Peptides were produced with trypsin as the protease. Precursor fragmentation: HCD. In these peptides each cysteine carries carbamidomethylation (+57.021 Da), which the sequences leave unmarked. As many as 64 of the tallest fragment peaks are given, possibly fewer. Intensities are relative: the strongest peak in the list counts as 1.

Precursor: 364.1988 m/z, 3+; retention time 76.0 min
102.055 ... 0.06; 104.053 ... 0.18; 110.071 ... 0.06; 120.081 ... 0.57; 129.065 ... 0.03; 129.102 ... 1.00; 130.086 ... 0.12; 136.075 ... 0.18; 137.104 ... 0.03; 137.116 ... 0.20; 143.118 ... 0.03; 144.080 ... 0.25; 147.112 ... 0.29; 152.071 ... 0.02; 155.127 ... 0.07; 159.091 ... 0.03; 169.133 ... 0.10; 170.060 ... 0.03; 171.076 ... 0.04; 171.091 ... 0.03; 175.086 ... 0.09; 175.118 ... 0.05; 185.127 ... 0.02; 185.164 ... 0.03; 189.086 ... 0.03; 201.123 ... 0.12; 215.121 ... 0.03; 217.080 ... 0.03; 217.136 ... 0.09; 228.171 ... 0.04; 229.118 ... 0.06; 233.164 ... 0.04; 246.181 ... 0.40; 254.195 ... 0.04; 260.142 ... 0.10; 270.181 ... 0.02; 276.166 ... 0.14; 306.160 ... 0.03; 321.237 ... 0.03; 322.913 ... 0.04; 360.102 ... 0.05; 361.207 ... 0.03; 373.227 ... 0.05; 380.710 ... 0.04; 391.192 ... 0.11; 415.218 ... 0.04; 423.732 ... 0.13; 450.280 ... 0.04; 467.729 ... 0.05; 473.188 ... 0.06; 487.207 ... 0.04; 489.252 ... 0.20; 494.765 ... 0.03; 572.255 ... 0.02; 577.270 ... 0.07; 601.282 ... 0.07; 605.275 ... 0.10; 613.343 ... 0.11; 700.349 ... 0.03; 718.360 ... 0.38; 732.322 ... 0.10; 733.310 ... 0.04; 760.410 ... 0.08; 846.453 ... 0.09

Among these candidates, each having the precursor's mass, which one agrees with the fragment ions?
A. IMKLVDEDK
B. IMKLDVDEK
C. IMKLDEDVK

C (IMKLDEDVK). b and y ions matched in the spectrum: 7 for A, 7 for B and 9 for C.

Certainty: 0.99
What each peak is: immonium E 102.055; immonium M 104.053; y1-H2O 129.102; y1-NH3 130.086; y1 147.112; a2 217.136; y2-H2O 228.171; y2 246.181; internal-DED 360.102; y3 361.207; b3 373.227; y7-NH3^2 415.218; y7^2 423.732; internal-LDED 473.188; y8^2 489.252; y5 605.275; y6-H2O 700.349; y6 718.360; y7 846.453